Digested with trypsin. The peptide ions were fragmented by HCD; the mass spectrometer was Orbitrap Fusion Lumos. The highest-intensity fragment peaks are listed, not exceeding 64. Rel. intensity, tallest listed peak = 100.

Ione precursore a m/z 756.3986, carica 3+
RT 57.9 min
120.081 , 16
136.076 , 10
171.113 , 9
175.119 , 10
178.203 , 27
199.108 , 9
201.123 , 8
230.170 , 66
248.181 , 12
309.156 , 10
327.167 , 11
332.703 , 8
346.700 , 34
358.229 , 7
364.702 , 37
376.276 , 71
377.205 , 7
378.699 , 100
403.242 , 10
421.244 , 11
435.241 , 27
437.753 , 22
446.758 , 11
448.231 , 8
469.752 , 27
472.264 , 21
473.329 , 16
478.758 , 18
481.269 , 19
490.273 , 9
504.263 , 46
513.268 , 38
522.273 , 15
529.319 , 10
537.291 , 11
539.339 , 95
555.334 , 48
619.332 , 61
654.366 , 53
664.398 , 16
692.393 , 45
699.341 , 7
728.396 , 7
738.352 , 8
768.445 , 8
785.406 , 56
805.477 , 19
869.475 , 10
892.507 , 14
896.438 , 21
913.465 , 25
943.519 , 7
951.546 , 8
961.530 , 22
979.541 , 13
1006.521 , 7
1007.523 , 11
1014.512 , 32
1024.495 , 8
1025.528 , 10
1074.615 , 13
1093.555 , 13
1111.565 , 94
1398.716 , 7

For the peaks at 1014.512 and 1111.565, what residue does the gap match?
For a gap of 97.053, the match is proline (P), with residue mass 97.053.

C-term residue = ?
K (lysine).

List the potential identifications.
(tmt)-M(ox)LEHLSSLPTQMDYK(tmt), probability 99%

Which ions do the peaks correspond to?
Imm-Y 136.076, int(PT-CO) 171.113, int(PT) 199.108, int(LS) 201.123, cleaved tag 230.170, int(PTQ-H2O) 309.156, int(PTQ) 327.167, y1 376.276, b1 377.205, b4++ 378.699, b5++ 435.241, y5-H2O++ 448.231, b6-H2O++ 469.752, b6++ 478.758, b7-H2O++ 513.268, b7++ 522.273, y2 539.339, b3-CH4SO 555.334, b3 619.332, y3 654.366, b4-CH4SO 692.393, y4 785.406, b5-CH4SO 805.477, b5 869.475, b6-CH4SO 892.507, y5-NH3 896.438, y5 913.465, b7-CH4SO 979.541, y6 1014.512, b7-H2O 1025.528, y7-H2O 1093.555, y7 1111.565, y10 1398.716

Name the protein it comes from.
Signal peptidase complex subunit 1 (Spcs1, Q9D958), residues 60 to 74.

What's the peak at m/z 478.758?
m/z 478.758 represents b6++, namely the first 6 residues (MLEHLS), charge 2+.

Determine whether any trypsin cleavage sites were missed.
It has none.

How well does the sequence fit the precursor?
Expected m/z 756.3987; deviation -0.2 ppm.